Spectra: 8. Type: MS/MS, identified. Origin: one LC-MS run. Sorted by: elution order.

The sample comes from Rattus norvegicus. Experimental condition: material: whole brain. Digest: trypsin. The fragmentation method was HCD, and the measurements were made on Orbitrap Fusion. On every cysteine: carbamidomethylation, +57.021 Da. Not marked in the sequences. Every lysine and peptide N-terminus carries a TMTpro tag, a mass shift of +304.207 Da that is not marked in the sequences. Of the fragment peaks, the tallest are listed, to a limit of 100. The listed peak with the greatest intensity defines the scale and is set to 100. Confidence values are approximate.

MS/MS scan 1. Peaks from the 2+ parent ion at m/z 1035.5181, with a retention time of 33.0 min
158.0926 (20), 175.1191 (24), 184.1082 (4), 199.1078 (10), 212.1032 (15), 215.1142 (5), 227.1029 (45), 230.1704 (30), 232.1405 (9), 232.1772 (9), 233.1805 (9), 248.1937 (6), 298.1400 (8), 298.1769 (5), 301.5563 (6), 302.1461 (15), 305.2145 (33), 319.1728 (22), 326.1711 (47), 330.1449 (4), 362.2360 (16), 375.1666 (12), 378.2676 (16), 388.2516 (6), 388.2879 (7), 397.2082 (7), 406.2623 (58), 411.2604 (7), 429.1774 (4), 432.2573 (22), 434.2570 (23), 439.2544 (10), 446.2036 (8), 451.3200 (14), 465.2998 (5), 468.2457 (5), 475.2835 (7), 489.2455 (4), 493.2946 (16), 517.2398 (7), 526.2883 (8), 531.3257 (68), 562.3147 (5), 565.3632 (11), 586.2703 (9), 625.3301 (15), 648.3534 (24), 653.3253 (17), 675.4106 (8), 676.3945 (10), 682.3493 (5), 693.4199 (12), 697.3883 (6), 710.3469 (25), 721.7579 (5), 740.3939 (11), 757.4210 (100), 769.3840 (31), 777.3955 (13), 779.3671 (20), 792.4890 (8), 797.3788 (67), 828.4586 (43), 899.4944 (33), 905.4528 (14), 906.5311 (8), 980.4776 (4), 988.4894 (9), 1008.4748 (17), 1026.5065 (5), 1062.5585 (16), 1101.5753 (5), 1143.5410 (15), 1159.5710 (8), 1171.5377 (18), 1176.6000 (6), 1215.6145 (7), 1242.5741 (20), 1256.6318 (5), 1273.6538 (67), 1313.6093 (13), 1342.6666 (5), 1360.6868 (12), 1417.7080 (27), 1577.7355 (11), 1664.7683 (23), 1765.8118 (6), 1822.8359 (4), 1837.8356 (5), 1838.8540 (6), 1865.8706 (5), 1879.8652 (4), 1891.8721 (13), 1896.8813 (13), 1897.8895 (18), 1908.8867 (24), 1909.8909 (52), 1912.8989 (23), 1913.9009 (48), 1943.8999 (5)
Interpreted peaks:
- 158.0926: y1-NH3
- 175.1191: y1
- 184.1082: PN-CO internal
- 199.1078: PE-CO internal
- 212.1032: PN internal
- 215.1142: y2-NH3
- 227.1029: PE internal
- 232.1405: y2
- 298.1400: APE internal
- 302.1461: y3-NH3
- 305.2145: cleaved tag
- 319.1728: y3
- 326.1711: PEV internal
- 375.1666: PNY internal
- 378.2676: a1
- 397.2082: APEV internal
- 406.2623: b1
- 432.2573: y4
- 439.2544: PEVI internal
- 446.2036: PNYA internal
- 465.2998: a2
- 475.2835: b2-H2O
- 493.2946: b2
- 517.2398: PNYAA internal
- 526.2883: PEVIS internal
- 531.3257: y5
- 625.3301: a3
- 653.3253: b3
- 682.3493: a4
- 710.3469: b4
- 740.3939: y7-NH3
- 757.4210: y7
- 769.3840: a5
- 779.3671: b5-H2O
- 797.3788: b5
- 828.4586: y8
- 899.4944: y9
- 980.4776: a7
- 1008.4748: b7
- 1026.5065: precursor-H2O(2+)
- 1062.5585: y10
- 1143.5410: a8
- 1159.5710: y11-NH3
- 1171.5377: b8
- 1176.6000: y11
- 1242.5741: b9
- 1256.6318: y12-NH3
- 1273.6538: y12
- 1313.6093: b10
- 1342.6666: y13-H2O
- 1360.6868: y13
- 1417.7080: y14
- 1577.7355: y15
- 1664.7683: y16
Rank 1: TSCGSPNYAAPEVISGR
Assignment confidence: firm
Modifications: only the fixed ones
Probable co-eluting peptide: EVDEQM[Oxidation]LNVQNK, charge 2, m/z 1036.05; its peaks: y1 451.3200, y2 565.3632, b3 648.3534, y3 693.4199, b4 777.3955, y4 792.4890, b5 905.4528, y5 906.5311

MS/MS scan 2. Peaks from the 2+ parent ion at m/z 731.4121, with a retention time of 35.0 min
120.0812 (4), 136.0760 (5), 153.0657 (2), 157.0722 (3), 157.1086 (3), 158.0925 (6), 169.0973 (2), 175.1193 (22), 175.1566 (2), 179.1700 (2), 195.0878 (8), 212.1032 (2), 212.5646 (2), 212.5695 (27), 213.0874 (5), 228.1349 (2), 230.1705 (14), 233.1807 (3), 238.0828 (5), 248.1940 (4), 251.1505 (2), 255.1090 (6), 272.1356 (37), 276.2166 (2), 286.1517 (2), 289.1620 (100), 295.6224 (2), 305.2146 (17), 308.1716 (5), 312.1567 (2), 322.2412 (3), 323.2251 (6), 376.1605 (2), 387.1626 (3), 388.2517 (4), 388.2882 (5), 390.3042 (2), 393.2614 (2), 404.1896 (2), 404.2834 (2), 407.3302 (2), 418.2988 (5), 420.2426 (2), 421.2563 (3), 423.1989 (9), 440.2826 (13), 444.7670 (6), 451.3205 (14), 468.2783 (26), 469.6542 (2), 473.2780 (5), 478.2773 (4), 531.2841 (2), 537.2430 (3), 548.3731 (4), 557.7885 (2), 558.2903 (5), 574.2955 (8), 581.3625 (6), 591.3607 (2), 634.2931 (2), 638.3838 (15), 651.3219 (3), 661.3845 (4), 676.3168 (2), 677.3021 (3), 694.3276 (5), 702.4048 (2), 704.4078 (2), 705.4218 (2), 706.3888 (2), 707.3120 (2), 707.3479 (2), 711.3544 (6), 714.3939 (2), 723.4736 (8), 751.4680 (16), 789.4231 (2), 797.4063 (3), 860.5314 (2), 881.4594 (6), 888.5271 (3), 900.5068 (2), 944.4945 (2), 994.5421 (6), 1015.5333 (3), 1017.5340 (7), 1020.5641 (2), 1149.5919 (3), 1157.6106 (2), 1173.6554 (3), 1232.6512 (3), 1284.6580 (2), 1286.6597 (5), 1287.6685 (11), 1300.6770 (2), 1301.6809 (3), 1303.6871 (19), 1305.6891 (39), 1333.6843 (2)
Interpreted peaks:
- 136.0760: imm Y
- 157.1086: y1-H2O
- 158.0925: y1-NH3
- 175.1193: y1
- 195.0878: HG internal
- 251.1505: LH internal
- 272.1356: y2-NH3
- 289.1620: y2
- 305.2146: cleaved tag
- 308.1716: GLH internal
- 387.1626: y3-NH3
- 404.1896: y3
- 421.2563: LGLH internal
- 423.1989: HGLD internal
- 440.2826: a1
- 444.7670: b5(2+)
- 468.2783: b1
- 473.2780: b6(2+)
- 574.2955: y5
- 581.3625: b2
- 638.3838: b3
- 694.3276: y6-NH3
- 711.3544: y6
- 723.4736: a4
- 751.4680: b4
- 860.5314: a5
- 881.4594: y8
- 888.5271: b5
- 994.5421: y9
- 1173.6554: b8
Rank 1: YLGLHGLDNR
Assignment confidence: firm
Modifications: only the fixed ones

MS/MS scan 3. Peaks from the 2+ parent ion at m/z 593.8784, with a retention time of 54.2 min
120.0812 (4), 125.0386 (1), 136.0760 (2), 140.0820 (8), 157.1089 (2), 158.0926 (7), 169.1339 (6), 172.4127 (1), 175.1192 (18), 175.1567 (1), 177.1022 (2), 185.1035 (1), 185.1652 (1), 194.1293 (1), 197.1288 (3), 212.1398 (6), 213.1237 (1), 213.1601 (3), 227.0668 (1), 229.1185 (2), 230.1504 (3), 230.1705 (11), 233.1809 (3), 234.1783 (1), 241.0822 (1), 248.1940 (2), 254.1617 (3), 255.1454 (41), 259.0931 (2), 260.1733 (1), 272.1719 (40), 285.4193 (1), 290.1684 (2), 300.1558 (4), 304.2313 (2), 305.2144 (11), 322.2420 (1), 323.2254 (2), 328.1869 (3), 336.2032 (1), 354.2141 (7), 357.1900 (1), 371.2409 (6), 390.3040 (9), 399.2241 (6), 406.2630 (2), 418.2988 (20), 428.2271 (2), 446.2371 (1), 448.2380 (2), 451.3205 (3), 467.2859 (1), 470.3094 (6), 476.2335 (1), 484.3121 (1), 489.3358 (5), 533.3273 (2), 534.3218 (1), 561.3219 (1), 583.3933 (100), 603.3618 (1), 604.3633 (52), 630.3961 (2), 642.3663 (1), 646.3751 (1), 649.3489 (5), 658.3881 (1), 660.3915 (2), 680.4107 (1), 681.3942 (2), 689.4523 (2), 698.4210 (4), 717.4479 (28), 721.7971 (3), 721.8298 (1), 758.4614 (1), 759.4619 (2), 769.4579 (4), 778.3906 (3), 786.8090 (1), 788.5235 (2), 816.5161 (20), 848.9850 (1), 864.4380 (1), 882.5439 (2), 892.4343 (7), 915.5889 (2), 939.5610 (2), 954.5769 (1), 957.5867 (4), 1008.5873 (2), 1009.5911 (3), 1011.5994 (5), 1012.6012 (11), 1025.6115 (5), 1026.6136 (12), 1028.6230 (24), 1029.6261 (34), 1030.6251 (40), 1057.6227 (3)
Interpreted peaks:
- 157.1089: y1-H2O
- 158.0926: y1-NH3
- 169.1339: VP-CO internal
- 175.1192: y1
- 185.1652: IV-CO internal
- 197.1288: VP internal
- 213.1601: IV internal
- 229.1185: DI internal
- 254.1617: y2-H2O
- 255.1454: y2-NH3
- 272.1719: y2
- 300.1558: ADI internal
- 305.2144: cleaved tag
- 328.1869: DIV internal
- 354.2141: y3-NH3
- 371.2409: y3
- 390.3040: a1
- 399.2241: ADIV internal
- 418.2988: b1
- 470.3094: y4
- 489.3358: b2
- 583.3933: y5
- 604.3633: b3
- 680.4107: y6-H2O
- 681.3942: y6-NH3
- 689.4523: a4
- 698.4210: y6
- 717.4479: b4
- 769.4579: y7
- 788.5235: a5
- 816.5161: b5
- 915.5889: b6
Rank 1: LADIVVPR
Assignment confidence: firm
Modifications: only the fixed ones

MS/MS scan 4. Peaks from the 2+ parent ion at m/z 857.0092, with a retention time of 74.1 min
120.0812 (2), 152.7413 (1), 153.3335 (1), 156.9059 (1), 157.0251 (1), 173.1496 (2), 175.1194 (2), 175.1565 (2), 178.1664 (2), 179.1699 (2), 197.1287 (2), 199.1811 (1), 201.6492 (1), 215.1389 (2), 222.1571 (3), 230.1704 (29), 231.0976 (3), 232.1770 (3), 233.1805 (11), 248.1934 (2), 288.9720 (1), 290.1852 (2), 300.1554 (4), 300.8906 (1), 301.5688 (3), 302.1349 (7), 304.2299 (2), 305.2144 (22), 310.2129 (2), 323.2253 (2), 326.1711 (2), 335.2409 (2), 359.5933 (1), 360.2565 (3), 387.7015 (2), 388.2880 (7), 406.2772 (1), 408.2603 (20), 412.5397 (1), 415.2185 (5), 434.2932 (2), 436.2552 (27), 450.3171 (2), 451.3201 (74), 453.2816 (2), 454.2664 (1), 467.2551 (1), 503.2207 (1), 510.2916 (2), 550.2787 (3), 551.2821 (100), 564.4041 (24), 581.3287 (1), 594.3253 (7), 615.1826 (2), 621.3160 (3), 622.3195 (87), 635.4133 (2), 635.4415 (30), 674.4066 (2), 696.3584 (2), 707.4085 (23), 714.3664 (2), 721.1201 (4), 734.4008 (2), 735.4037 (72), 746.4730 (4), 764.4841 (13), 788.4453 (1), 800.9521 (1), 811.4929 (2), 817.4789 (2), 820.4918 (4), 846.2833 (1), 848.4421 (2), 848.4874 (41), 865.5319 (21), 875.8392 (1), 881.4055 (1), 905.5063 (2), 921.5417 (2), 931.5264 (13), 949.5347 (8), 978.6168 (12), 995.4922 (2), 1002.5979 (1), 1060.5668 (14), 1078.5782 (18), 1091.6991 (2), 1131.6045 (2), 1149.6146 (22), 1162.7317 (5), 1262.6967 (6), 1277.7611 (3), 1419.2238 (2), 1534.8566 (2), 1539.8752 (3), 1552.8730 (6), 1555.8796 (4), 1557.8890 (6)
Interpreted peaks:
- 197.1287: LT-H2O internal
- 215.1389: LT internal
- 231.0976: TE internal
- 300.1554: DAI internal
- 302.1349: TEA internal
- 305.2144: cleaved tag
- 408.2603: a1
- 415.2185: LTEA internal
- 434.2932: y1-NH3
- 436.2552: b1
- 451.3201: y1
- 551.2821: b2
- 564.4041: y2
- 594.3253: a3
- 622.3195: b3
- 635.4415: y3
- 707.4085: a4
- 735.4037: b4
- 746.4730: y4-H2O
- 764.4841: y4
- 820.4918: a5
- 848.4874: b5
- 865.5319: y5
- 921.5417: a6
- 931.5264: b6-H2O
- 949.5347: b6
- 978.6168: y6
- 1060.5668: b7-H2O
- 1078.5782: b7
- 1091.6991: y7
- 1131.6045: b8-H2O
- 1149.6146: b8
- 1162.7317: y8
- 1262.6967: b9
- 1277.7611: y9
Rank 1: MDAILTEAIK
Assignment confidence: firm
Modifications: only the fixed ones

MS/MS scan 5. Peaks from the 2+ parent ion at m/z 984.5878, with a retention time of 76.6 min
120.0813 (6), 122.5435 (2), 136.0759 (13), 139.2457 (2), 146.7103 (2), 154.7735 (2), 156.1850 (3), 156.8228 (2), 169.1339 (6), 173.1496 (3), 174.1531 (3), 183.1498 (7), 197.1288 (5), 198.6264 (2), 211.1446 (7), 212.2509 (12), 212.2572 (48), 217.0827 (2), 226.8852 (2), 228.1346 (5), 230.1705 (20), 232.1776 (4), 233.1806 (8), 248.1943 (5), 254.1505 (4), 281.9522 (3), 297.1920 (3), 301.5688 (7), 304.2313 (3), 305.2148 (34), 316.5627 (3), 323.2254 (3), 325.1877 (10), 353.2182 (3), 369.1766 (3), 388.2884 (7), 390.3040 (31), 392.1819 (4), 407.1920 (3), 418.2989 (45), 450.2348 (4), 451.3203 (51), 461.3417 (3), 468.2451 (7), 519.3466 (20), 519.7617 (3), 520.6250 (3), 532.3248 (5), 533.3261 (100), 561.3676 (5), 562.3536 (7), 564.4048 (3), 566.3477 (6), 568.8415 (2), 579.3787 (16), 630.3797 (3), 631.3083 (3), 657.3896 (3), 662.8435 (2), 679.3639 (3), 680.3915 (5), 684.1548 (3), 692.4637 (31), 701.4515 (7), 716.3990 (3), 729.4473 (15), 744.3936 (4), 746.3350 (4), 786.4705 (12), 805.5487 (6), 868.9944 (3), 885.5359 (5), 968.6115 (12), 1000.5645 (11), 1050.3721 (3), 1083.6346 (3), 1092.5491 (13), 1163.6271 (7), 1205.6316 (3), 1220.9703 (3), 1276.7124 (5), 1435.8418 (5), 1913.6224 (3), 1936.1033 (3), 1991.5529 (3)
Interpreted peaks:
- 136.0759: imm Y
- 169.1339: PV-CO internal
- 197.1288: PV internal
- 254.1505: PVG internal
- 305.2148: cleaved tag
- 353.2182: PVGV internal
- 369.1766: DPVG internal
- 390.3040: a1
- 392.1819: DYI internal
- 418.2989: b1
- 451.3203: y1
- 468.2451: PVGVD internal
- 533.3261: b2
- 561.3676: y2-H2O
- 562.3536: y2-NH3
- 579.3787: y2
- 630.3797: b3
- 631.3083: PVGVDY internal
- 692.4637: y3
- 701.4515: a4
- 729.4473: b4
- 786.4705: b5
- 805.5487: y4
- 885.5359: b6
- 968.6115: y5
- 1000.5645: b7
- 1083.6346: y6
- 1163.6271: b8
- 1276.7124: b9
- 1435.8418: y10
Rank 1: IDPVGVDYILQK
Assignment confidence: firm
Modifications: only the fixed ones

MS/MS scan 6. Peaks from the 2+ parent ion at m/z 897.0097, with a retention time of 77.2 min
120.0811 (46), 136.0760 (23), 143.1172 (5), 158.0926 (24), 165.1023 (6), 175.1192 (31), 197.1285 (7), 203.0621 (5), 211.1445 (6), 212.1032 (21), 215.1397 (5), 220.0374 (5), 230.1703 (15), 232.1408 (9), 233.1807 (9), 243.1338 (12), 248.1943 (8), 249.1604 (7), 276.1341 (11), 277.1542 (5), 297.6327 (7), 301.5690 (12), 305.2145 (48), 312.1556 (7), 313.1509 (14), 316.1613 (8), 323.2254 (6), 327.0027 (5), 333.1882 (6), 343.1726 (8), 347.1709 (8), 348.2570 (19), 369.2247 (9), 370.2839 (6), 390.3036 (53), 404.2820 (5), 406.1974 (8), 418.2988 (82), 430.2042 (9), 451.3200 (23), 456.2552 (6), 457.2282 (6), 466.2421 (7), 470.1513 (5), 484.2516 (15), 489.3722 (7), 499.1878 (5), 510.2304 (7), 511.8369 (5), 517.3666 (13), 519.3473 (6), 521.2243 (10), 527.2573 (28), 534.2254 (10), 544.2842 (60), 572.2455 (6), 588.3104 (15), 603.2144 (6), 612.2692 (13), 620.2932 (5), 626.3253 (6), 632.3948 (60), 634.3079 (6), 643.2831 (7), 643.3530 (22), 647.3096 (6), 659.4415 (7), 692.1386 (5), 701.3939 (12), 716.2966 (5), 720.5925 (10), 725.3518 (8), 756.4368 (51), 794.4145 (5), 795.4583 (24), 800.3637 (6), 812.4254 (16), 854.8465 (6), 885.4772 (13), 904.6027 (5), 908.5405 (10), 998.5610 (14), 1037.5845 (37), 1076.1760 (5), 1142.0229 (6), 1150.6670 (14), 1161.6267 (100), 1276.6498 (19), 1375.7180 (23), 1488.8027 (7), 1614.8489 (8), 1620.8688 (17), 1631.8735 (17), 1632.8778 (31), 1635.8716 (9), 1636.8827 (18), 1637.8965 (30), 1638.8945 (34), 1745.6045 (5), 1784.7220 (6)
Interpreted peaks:
- 136.0760: imm Y
- 158.0926: y1-NH3
- 175.1192: y1
- 197.1285: VP internal
- 212.1032: PN internal
- 215.1397: LE-CO internal
- 232.1408: y2
- 243.1338: LE internal
- 249.1604: YL-CO internal
- 277.1542: YL internal
- 305.2145: cleaved tag
- 313.1509: PNT internal
- 316.1613: y3-NH3
- 333.1882: y3
- 390.3036: a1
- 406.1974: YLE internal
- 418.2988: b1
- 430.2042: y4-NH3
- 489.3722: a2
- 517.3666: b2
- 521.2243: DYLE internal
- 527.2573: y5-NH3
- 544.2842: y5
- 626.3253: y6-NH3
- 632.3948: b3
- 643.3530: y6
- 756.4368: y7
- 795.4583: b4
- 885.4772: y8
- 908.5405: b5
- 998.5610: y9
- 1037.5845: b6
- 1150.6670: b7
- 1161.6267: y10
- 1276.6498: y11
- 1375.7180: y12
Rank 1: LVDYLEIVPNTGR
Assignment confidence: firm
Modifications: only the fixed ones

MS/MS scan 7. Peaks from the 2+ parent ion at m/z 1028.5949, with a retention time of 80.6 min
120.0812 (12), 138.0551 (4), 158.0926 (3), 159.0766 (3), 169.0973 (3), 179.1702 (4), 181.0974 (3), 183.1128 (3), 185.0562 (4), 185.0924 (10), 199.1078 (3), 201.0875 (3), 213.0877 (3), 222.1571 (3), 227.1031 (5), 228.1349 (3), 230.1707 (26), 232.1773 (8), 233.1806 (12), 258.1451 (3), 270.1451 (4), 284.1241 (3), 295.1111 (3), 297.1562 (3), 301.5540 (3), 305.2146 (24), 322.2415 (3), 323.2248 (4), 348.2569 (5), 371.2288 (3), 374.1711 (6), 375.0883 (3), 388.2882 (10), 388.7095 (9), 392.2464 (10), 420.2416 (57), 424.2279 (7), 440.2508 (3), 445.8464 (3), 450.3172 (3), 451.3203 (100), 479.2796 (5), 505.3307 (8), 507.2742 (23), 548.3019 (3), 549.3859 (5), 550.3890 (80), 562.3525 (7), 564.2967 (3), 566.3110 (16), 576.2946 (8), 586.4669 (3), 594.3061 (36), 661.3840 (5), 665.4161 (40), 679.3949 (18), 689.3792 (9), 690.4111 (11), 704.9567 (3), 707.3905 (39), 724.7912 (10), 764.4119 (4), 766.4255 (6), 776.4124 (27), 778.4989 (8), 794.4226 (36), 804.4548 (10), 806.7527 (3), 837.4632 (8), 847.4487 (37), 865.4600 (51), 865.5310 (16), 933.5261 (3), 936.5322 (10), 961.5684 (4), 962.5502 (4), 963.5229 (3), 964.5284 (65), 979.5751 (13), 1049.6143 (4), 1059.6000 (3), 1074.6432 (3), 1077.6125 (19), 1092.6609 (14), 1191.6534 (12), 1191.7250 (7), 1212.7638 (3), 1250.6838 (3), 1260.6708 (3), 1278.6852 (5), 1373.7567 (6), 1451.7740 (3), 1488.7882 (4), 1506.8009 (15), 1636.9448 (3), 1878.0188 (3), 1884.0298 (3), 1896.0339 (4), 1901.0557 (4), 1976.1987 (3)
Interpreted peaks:
- 159.0766: SA internal
- 228.1349: LN internal
- 258.1451: SAV internal
- 305.2146: cleaved tag
- 371.2288: LSAV internal
- 392.2464: a1
- 420.2416: b1
- 451.3203: y1
- 479.2796: a2
- 507.2742: b2
- 550.3890: y2
- 566.3110: a3
- 576.2946: b3-H2O
- 594.3061: b3
- 665.4161: y3
- 679.3949: a4
- 689.3792: b4-H2O
- 707.3905: b4
- 766.4255: a5
- 776.4124: b5-H2O
- 778.4989: y4
- 794.4226: b5
- 837.4632: a6
- 847.4487: b6-H2O
- 865.4600: b6
- 865.5310: y5
- 936.5322: a7
- 961.5684: y6-H2O
- 962.5502: y6-NH3
- 964.5284: b7
- 979.5751: y6
- 1049.6143: a8
- 1059.6000: b8-H2O
- 1074.6432: y7-H2O
- 1077.6125: b8
- 1092.6609: y7
- 1191.6534: b9
- 1191.7250: y8
- 1260.6708: b10-H2O
- 1278.6852: b10
- 1373.7567: b11-H2O
- 1488.7882: b12-H2O
- 1506.8009: b12
- 1636.9448: y13
Rank 1: DSSLSAVLNSIDVK
Assignment confidence: firm
Modifications: only the fixed ones

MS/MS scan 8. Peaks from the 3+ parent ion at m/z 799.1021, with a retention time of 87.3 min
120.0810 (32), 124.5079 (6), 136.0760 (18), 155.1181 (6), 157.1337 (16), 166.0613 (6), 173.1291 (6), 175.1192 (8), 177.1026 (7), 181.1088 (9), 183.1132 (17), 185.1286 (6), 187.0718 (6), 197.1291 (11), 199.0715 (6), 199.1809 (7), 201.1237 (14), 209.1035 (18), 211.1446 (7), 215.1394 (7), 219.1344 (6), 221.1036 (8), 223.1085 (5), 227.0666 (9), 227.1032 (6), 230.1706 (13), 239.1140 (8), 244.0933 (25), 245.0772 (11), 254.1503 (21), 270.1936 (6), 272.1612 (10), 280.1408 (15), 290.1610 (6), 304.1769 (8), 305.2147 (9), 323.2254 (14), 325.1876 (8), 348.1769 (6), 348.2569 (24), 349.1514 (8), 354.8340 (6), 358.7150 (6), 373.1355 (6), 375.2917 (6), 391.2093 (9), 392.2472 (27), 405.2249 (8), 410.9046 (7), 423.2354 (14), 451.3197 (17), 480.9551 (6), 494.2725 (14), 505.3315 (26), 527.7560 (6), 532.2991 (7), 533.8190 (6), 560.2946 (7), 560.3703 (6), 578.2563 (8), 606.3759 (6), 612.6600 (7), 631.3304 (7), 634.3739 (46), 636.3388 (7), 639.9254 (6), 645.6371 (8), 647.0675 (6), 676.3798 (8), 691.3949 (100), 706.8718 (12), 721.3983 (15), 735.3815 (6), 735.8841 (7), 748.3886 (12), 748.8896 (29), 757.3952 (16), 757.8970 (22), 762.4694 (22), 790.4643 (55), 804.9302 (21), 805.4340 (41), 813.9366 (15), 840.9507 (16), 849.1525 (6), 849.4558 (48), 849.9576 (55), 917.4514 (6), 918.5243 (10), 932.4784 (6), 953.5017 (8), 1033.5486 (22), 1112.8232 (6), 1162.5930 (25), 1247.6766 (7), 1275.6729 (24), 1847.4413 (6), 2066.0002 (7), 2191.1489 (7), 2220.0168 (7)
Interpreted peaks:
- 157.1337: LA-CO internal
- 181.1088: AH-CO internal
- 185.1286: LA internal
- 187.0718: EG internal
- 197.1291: TL-H2O internal
- 201.1237: y2-H2O
- 209.1035: AH internal
- 215.1394: TL internal
- 219.1344: y2
- 221.1036: HT-H2O internal
- 227.0666: DE-H2O internal
- 239.1140: HT internal
- 244.0933: QD internal
- 245.0772: DE internal
- 272.1612: y3-H2O
- 280.1408: AHA internal
- 305.2147: cleaved tag
- 373.1355: QDE internal
- 392.2472: b1
- 423.2354: HTLA internal
- 505.3315: b2
- 606.3759: a3
- 634.3739: b3
- 691.3949: b4
- 706.8718: b10(2+)
- 748.3886: b11-H2O(2+)
- 748.8896: b11-NH3(2+)
- 757.3952: b11(2+)
- 757.8970: b11(2+)+i
- 762.4694: a5
- 790.4643: b5
- 804.9302: b12-H2O(2+)
- 813.9366: b12(2+)
- 840.9507: b13-NH3(2+)
- 849.4558: b13(2+)
- 849.9576: b13(2+)+i
- 918.5243: b6
- 953.5017: b15(2+)
- 1033.5486: b7
- 1162.5930: b8
- 1247.6766: a9
- 1275.6729: b9
Rank 1: SLEGVQDELHTLAHALSAIS
Assignment confidence: firm
Modifications: only the fixed ones